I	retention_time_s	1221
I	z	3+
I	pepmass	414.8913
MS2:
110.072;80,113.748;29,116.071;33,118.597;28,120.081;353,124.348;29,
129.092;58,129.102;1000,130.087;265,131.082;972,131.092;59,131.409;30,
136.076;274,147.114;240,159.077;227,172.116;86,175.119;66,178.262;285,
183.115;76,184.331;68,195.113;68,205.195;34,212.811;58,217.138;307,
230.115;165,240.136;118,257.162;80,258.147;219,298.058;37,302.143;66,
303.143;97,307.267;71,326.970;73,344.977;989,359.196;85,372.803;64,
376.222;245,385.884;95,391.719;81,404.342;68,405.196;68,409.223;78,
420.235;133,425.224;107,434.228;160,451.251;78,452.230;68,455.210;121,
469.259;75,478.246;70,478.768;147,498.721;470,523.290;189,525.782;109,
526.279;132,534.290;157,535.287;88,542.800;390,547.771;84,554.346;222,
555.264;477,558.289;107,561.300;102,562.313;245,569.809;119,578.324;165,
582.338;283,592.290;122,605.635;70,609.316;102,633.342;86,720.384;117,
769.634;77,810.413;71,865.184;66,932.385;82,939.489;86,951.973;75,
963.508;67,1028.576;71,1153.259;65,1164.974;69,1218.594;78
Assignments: 120.081 F immonium; 129.102 y1-H2O; 130.087 y1-NH3; 131.082 a2; 136.076 Y immonium; 147.114 y1; 159.077 b2; 257.162 y2-H2O; 258.147 y2-NH3; 359.196 y3-NH3; 376.222 y3; 385.884 y9+++; 409.223 p-NH3+++; 425.224 b7-H2O++; 434.228 b7++; 478.246 b4; 523.290 y4; 534.290 y8-NH3++; 542.800 y8++; 562.313 YRNK internal; 569.809 y9-NH3++; 578.324 y9++; 592.290 b5; 720.384 b6
Best hit: SAYRNKFTQK - confident
PTMs: none
Chemical formula: C55H87N17O16
Calculated mass: 1241.6517 Da
Precursor error: +0.3 ppm
Intensity explained: 46%
Source protein: Carbohydrate sulfotransferase 11 (CHST11, Q9NPF2)
Position in protein: 194-203

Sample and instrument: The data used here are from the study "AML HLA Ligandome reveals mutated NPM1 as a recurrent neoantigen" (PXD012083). Sample: Homo sapiens. Digestion enzyme: none used. Peptides were fragmented with HCD.